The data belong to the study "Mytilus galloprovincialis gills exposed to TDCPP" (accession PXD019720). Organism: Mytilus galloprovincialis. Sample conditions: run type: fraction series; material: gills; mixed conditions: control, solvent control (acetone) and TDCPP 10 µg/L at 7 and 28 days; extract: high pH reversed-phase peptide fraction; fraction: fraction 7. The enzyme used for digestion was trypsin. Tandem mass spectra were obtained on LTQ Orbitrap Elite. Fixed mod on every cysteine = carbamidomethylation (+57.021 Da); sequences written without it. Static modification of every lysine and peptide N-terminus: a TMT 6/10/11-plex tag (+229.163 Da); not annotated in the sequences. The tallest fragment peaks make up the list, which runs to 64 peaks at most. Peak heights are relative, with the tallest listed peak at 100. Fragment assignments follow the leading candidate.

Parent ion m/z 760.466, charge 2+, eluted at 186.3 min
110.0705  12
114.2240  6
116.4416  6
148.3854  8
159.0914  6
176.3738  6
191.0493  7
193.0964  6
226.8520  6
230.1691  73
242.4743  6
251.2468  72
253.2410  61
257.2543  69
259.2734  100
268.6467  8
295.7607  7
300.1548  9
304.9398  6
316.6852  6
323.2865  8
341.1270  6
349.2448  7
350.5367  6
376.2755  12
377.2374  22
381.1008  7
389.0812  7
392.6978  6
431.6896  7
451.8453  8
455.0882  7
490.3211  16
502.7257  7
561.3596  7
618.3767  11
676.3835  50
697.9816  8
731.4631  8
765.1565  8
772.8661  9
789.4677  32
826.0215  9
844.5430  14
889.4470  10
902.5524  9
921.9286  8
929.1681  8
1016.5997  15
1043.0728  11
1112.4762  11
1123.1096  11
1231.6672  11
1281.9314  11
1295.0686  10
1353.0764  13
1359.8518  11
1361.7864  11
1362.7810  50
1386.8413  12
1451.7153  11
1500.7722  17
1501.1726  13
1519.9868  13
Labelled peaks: 230.1691 [tag ion], 676.3835 [b4], 789.4677 [b5], 377.2374 [b1], 490.3211 [b2], 1016.5997 [b7], 844.5430 [y5], 376.2755 [y1], 618.3767 [y3], 902.5524 [b6], 731.4631 [y4], 561.3596 [b3], 349.2448 [a1]
Best candidate: FLADLLNQK, 99%
PTMs: only the fixed ones
Molecular formula: C65[13C]8H120N14[15N]2O18
Share of listed intensity explained: 27%
Cleavages seen: 8 of 8
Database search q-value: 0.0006
Organism: Mytilus galloprovincialis